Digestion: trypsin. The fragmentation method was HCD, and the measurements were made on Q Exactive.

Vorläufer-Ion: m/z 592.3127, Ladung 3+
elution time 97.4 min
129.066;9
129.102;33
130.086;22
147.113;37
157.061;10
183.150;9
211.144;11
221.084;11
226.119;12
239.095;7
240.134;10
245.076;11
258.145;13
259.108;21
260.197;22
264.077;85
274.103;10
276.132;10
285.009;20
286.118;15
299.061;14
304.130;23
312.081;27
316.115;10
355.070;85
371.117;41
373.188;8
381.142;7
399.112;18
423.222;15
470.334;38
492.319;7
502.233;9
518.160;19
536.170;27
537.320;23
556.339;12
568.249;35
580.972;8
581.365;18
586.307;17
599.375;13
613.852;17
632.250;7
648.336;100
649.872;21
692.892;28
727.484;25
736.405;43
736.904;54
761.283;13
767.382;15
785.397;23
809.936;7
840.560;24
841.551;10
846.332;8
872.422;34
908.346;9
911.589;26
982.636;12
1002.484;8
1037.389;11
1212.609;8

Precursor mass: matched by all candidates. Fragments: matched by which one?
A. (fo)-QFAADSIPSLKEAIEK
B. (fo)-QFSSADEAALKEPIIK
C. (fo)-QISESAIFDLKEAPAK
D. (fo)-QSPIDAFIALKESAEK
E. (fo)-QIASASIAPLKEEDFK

Select B ((fo)-QFSSADEAALKEPIIK).

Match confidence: highly likely
Assignments: 129.066: a1 | 129.102: y1-H2O | 130.086: y1-NH3 | 147.113: y1 | 157.061: b1 | 260.197: y2 | 274.103: int. SAD | 276.132: a2 | 286.118: b2-H2O | 304.130: b2 | 316.115: int. ADE | 470.334: y4 | 556.339: y10²⁺ | 581.365: y5-H2O | 586.307: p-H2O³⁺ | 599.375: y5 | 613.852: y11²⁺ | 692.892: y13²⁺ | 727.484: y6 | 736.405: y14²⁺ | 736.904: y14²⁺ iso1 | 809.936: y15²⁺ | 840.560: y7 | 846.332: b8-H2O | 911.589: y8 | 982.636: y9